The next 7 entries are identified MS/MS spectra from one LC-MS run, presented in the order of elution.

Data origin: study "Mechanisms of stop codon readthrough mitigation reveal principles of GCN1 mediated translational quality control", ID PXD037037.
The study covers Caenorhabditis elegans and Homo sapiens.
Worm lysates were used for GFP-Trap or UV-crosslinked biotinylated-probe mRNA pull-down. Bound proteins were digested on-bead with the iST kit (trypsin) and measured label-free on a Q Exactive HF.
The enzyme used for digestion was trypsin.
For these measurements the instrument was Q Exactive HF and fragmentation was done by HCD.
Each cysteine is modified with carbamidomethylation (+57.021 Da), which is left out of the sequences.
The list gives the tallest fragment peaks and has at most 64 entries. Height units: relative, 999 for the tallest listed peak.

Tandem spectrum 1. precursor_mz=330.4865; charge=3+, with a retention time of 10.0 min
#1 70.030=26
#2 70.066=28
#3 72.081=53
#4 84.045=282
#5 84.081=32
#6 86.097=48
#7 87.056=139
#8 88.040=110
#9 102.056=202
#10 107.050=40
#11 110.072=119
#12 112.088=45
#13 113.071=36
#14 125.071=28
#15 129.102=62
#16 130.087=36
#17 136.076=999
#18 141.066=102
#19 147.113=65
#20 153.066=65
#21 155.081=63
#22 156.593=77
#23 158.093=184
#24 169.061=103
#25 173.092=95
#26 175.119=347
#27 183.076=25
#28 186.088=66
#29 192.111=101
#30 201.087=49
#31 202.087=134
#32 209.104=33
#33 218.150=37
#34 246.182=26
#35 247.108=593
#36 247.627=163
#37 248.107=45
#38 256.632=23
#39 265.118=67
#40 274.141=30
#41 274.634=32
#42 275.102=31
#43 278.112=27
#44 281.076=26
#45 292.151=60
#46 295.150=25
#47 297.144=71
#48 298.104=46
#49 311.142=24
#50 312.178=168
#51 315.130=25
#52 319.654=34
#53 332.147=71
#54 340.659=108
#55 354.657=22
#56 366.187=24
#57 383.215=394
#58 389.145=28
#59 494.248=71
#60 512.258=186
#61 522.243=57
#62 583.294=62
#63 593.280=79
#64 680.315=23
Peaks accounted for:
- Imm-E-H2O, 84.045
- Imm-N, 87.056
- a1+, 102.056
- Imm-H, 110.072
- Imm-R-NH3, 112.088
- Imm-Y, 136.076
- y2++, 156.593
- y1-NH3+, 158.093
- internal-AE-CO, 173.092
- y1+, 175.119
- internal-AE-H2O, 183.076
- internal-NA, 186.088
- y3++, 192.111
- internal-AE, 201.087
- internal-AH, 209.104
- y4-H2O++, 247.627
- y4++, 256.632
- a2+, 265.118
- b2-H2O+, 275.102
- internal-YN, 278.112
- y5++, 292.151
- y2-NH3+, 295.150
- y2+, 312.178
- internal-NAE, 315.130
- y6-NH3++, 340.659
- y3-NH3+, 366.187
- y3+, 383.215
- b3-H2O+, 389.145
- y4-H2O+, 494.248
- y4+, 512.258
- y5+, 583.294
- y6-NH3+, 680.315
Call: EYNAEAHR
Match probability: 0.99

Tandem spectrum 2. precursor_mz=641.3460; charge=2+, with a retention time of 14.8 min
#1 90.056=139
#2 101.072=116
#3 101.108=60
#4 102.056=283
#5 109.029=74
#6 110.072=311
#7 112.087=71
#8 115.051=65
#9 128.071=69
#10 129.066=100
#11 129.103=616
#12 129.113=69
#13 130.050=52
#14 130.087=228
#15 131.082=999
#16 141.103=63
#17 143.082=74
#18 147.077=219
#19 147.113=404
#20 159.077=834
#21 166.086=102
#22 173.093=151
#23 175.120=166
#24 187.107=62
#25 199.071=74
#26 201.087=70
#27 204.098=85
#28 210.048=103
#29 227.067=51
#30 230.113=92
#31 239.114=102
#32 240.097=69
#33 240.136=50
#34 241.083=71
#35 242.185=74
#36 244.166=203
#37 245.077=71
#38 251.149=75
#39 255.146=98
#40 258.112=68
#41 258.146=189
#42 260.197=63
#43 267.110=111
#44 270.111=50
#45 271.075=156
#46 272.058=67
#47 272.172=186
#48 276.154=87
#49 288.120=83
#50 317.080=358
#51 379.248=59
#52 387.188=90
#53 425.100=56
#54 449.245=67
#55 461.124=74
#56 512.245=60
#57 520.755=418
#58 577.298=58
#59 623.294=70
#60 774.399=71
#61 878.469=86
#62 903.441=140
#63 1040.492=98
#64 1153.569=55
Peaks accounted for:
- Imm-Q, 101.072
- a1+, 101.108
- Imm-E, 102.056
- Imm-H, 110.072
- y1-H2O+, 129.103
- y1-NH3+, 130.087
- y1+, 147.113
- b2+, 242.185
- y2-H2O+, 258.146
- y2+, 276.154
- b3+, 379.248
- y3-NH3+, 387.188
- y8-NH3++, 512.245
- y8++, 520.755
- y9++, 577.298
- y6+, 774.399
- b7+, 878.469
- y7+, 903.441
- y8+, 1040.492
- y9+, 1153.569
Call: KLHEQLEQEK
Match probability: 0.99

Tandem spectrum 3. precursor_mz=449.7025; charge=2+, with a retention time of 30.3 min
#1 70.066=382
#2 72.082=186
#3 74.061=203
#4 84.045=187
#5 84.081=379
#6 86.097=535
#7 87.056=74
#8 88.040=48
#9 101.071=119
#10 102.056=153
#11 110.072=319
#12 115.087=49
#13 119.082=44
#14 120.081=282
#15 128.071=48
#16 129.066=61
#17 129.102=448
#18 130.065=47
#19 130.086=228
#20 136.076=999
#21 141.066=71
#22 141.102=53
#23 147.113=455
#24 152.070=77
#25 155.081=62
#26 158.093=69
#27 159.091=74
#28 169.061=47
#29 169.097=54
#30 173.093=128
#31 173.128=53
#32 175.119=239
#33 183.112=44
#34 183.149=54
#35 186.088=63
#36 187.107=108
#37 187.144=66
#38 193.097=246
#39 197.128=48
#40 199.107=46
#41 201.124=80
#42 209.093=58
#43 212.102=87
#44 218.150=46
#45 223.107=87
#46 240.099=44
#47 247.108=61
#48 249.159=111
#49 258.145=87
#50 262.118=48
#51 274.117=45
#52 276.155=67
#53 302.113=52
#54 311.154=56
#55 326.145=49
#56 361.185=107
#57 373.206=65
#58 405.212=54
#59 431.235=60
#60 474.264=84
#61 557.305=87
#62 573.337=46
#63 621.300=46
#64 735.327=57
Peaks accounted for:
- Imm-P, 70.066
- Imm-T, 74.061
- Imm-E-H2O, 84.045
- Imm-K-NH3, 84.081
- Imm-E, 102.056
- y1-H2O+, 129.102
- y1-NH3+, 130.086
- Imm-Y, 136.076
- y1+, 147.113
- a2+, 193.097
- y2-H2O+, 258.145
- y2+, 276.155
- y5++, 311.154
- y3+, 373.206
- y4+, 474.264
- y5+, 621.300
Call: GYGM[+15.9949]TPEK
Match probability: 0.98

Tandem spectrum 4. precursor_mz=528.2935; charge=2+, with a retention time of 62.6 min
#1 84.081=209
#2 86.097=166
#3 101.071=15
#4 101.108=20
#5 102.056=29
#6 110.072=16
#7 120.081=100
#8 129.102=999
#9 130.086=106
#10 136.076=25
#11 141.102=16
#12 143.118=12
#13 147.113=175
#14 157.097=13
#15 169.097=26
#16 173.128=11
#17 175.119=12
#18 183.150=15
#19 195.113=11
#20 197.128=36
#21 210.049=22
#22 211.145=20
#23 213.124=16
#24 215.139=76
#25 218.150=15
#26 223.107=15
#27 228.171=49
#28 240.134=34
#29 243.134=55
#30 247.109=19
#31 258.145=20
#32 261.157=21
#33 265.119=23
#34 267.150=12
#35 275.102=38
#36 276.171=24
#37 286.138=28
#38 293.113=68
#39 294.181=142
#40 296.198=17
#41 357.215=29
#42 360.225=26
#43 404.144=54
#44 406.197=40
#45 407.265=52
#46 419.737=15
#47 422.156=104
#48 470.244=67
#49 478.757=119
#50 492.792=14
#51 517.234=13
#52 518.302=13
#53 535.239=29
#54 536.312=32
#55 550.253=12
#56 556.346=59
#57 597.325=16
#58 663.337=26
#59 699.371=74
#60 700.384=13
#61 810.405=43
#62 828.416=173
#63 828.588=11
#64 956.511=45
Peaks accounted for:
- Imm-K-NH3, 84.081
- Imm-L/I, 86.097
- Imm-K, 101.108
- Imm-E, 102.056
- Imm-F, 120.081
- y1-H2O+, 129.102
- y1-NH3+, 130.086
- Imm-Y, 136.076
- y1+, 147.113
- b2-NH3+, 211.145
- b2+, 228.171
- y2-H2O+, 276.171
- y2+, 294.181
- b3+, 357.215
- internal-EYE-H2O, 404.144
- y6-NH3++, 406.197
- y3+, 407.265
- internal-EYE, 422.156
- y7-NH3++, 470.244
- y7++, 478.757
- y4-H2O+, 518.302
- internal-EYEL, 535.239
- y4+, 536.312
- internal-KEYE, 550.253
- y5+, 699.371
- y6-H2O+, 810.405
- y6+, 828.416
- y7+, 956.511
Call: VKEYELFK
Match probability: 0.99

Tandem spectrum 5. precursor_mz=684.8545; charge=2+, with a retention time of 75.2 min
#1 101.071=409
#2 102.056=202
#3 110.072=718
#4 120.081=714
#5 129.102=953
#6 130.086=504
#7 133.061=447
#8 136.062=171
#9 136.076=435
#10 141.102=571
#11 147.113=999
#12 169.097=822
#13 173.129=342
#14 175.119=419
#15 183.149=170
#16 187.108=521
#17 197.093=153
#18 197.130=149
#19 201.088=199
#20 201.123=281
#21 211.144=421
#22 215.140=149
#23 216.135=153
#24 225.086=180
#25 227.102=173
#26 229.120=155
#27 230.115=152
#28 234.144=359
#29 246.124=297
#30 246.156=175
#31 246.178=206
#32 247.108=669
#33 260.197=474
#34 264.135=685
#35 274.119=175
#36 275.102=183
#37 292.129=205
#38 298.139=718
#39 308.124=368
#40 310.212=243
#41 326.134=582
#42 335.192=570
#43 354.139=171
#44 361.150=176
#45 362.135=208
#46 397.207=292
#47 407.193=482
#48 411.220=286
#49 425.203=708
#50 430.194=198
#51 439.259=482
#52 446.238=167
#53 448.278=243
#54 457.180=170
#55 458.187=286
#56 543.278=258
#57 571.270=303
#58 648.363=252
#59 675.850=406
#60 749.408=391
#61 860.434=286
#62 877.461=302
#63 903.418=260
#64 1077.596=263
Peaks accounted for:
- a1+, 101.071
- Imm-E, 102.056
- y1-H2O+, 129.102
- y1-NH3+, 130.086
- Imm-Y, 136.076
- y1+, 147.113
- y2-H2O+, 216.135
- y2+, 234.144
- a2+, 264.135
- b2-H2O+, 274.119
- b2-NH3+, 275.102
- b2+, 292.129
- y3+, 335.192
- b3-H2O+, 361.150
- b3-NH3+, 362.135
- internal-QTAE, 430.194
- y4+, 448.278
- y6+, 648.363
- precursor-H2O++, 675.850
- y7+, 749.408
- y8-NH3+, 860.434
- y8+, 877.461
- b8-H2O+, 903.418
Call: QYSLQTAEITSK
Match probability: 0.99

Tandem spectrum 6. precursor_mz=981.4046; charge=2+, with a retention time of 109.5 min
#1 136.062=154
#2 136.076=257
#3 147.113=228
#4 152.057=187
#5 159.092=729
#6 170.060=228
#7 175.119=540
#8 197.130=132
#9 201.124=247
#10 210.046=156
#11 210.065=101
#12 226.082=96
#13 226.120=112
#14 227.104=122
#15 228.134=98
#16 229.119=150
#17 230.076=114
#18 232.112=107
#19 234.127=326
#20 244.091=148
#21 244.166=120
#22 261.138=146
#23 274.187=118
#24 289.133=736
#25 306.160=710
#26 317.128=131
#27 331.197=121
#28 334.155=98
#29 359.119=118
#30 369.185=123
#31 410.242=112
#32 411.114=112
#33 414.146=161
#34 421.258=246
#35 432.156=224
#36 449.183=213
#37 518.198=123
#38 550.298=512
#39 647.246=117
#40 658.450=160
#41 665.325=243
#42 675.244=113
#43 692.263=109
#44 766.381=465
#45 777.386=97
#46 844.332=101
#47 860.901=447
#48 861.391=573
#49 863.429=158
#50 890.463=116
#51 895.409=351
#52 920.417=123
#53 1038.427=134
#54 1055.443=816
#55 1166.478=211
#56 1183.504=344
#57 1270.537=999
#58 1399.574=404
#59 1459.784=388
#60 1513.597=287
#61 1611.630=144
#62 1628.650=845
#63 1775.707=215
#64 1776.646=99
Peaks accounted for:
- Imm-W, 159.092
- y1+, 175.119
- internal-NE-H2O, 226.082
- internal-DN, 230.076
- internal-NE, 244.091
- y2+, 274.187
- a2+, 306.160
- b2+, 334.155
- internal-DNE, 359.119
- y3+, 421.258
- b3+, 449.183
- y4+, 550.298
- y5+, 665.325
- b5-NH3+, 675.244
- b5+, 692.263
- y6+, 766.381
- y7+, 895.409
- y8-NH3+, 1038.427
- y8+, 1055.443
- y9-NH3+, 1166.478
- y9+, 1183.504
- y10+, 1270.537
- y11+, 1399.574
- y13-NH3+, 1611.630
- y13+, 1628.650
- y14+, 1775.707
Call: WFDNESQCETDEFVR
Match probability: 0.99

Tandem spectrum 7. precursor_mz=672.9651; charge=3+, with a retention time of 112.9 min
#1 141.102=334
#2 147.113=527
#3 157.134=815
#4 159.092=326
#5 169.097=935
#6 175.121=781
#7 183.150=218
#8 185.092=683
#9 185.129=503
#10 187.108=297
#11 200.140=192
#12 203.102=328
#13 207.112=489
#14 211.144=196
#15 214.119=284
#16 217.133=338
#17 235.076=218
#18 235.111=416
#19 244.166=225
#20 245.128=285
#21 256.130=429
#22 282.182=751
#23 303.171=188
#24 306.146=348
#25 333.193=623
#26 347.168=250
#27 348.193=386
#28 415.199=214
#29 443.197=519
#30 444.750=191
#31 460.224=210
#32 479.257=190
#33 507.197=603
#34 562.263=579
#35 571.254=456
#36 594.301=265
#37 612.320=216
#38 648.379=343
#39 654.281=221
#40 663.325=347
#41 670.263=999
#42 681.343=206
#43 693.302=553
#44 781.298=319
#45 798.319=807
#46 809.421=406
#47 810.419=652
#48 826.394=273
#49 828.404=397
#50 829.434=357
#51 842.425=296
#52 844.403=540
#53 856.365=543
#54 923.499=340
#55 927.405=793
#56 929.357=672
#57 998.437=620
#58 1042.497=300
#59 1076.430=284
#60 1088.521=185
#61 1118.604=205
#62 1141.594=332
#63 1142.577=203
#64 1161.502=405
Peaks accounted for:
- y1+, 175.121
- y3+, 347.168
- y4+, 507.197
- b6-H2O+, 663.325
- y5+, 670.263
- b6+, 681.343
- y6-NH3+, 781.298
- y6+, 798.319
- b7-H2O+, 826.394
- b7+, 844.403
- y7+, 929.357
- y8+, 1076.430
- b9+, 1088.521
Call: MTPHTIYPFMQYCGDR
Match probability: 0.99